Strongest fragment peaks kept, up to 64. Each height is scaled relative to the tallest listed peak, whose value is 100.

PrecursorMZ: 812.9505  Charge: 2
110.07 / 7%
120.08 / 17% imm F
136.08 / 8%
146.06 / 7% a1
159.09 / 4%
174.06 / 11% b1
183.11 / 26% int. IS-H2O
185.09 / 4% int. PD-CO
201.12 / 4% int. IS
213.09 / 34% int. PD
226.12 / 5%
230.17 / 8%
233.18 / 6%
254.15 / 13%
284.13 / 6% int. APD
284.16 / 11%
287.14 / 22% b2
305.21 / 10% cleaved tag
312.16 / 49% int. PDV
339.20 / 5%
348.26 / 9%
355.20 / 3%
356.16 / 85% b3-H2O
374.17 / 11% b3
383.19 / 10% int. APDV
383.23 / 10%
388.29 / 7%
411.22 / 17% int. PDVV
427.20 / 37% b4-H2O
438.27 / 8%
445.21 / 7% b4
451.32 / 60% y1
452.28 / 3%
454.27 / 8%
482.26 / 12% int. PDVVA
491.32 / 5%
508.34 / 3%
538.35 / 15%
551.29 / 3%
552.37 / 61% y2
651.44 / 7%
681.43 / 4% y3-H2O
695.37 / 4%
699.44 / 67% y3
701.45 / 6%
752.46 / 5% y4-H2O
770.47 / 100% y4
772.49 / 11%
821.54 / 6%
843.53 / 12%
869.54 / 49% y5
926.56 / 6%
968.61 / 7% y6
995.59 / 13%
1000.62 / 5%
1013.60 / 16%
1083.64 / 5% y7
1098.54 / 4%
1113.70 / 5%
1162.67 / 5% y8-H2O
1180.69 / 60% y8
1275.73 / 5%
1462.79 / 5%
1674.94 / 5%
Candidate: [Acetyl]-MISAPDVVAFTK[TMTpro]
Posterior probability: 99%
Alternatives: -
Chemical formula: C68[13C]7H122N14[15N]2O21S
Error: -0.1 ppm
Matched intensity: 76%
Protein match: SMCR8-C9orf72 complex subunit (Smcr8, D3ZJR6)
Precursor neutral mass: 1623.886 Da
Order not shown by the fragments: none

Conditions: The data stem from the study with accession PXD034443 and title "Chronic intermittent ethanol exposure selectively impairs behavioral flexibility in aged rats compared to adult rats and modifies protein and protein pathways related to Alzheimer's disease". The sample analysed here came from Rattus norvegicus. Experimental condition: material: hippocampus; time: aged (70 weeks old at start); tmt mix: ethanol gavage and water gavage rats; fraction: 3. Enzyme: trypsin. The data come from Q Exactive HF.